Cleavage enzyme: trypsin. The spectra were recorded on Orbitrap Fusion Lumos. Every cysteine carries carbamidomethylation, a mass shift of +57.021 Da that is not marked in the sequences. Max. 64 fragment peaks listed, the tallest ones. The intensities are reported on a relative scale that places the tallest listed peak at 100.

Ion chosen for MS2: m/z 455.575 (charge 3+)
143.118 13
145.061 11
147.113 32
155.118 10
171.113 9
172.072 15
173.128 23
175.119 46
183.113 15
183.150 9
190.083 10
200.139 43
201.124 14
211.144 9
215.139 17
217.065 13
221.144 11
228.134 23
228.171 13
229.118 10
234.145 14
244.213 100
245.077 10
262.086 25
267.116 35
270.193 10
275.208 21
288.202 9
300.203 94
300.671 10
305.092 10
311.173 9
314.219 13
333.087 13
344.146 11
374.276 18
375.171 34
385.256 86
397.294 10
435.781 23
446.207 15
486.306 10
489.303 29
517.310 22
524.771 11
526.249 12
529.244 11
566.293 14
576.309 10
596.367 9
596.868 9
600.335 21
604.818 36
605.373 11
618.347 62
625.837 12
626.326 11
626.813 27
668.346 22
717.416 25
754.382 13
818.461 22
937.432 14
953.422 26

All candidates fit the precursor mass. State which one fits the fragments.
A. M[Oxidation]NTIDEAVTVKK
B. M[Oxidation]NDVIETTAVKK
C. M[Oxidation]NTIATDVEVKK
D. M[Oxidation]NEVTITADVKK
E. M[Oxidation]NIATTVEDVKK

Candidate E. In terms of matched b and y ions, the counts are 4 for A, 4 for B, 6 for C, 5 for D and 10 for E.

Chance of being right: 99%
Peak labels:
- y5, 618.347
- b3, 375.171
- y1, 147.113
- y4, 489.303
- b2, 262.086
- y6, 717.416
- y7, 818.461
- y2, 275.208
- y5-18, 600.335
- y3, 374.276
- b4, 446.207
- b5-18, 529.244
- VED internal, 344.146
- y5-18^2, 300.671
- b3-64, 311.173